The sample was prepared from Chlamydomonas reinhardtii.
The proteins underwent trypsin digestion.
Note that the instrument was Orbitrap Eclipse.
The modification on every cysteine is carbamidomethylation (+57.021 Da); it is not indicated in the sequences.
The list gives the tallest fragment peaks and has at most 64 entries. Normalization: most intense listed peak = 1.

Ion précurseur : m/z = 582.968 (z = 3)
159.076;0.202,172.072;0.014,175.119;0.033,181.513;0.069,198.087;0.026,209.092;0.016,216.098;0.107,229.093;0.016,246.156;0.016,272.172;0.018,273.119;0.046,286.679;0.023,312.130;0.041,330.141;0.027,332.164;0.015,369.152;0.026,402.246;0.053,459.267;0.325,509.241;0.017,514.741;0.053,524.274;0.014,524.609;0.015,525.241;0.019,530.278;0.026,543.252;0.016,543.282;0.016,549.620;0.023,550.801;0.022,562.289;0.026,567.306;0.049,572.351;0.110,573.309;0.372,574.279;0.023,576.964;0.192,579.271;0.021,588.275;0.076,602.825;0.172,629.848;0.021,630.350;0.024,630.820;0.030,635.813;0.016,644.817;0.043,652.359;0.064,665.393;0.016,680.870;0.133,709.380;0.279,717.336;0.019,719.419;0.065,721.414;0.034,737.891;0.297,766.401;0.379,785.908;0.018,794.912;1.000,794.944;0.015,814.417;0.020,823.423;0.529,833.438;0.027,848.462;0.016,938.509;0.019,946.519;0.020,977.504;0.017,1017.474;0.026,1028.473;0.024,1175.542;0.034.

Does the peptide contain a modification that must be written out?
Modifications to report: none.

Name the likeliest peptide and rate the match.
{"TGGGGGGVAREEFIGGVAR": "99%"}

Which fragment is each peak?
175.119 y1+, 246.156 y2+, 402.246 y4+, 459.267 y5+, 572.351 y6+, 286.679 y6++, 719.419 y7+, 848.462 y8+, 977.504 y9+, 567.306 y10++, 602.825 y11++, 652.359 y12++, 680.870 y13++, 709.380 y14++, 737.891 y15++, 766.401 y16++, 794.912 y17++, 530.278 y17+++, 823.423 y18++, 159.076 b2+, 216.098 b3+, 273.119 b4+, 330.141 b5+, 543.252 b8+, 1028.473 b12+, 514.741 b12++, 1175.542 b13+, 588.275 b13++, 644.817 b14++, 785.908 y17-H2O++, 814.417 y18-H2O++, 198.087 b3-H2O+, 312.130 b5-H2O+, 369.152 b6-H2O+, 525.241 b8-H2O+, 579.271 b13-H2O++, 635.813 b14-H2O++, 576.964 precursor-H2O+++, 172.072 internal GGG, 229.093 internal GGGG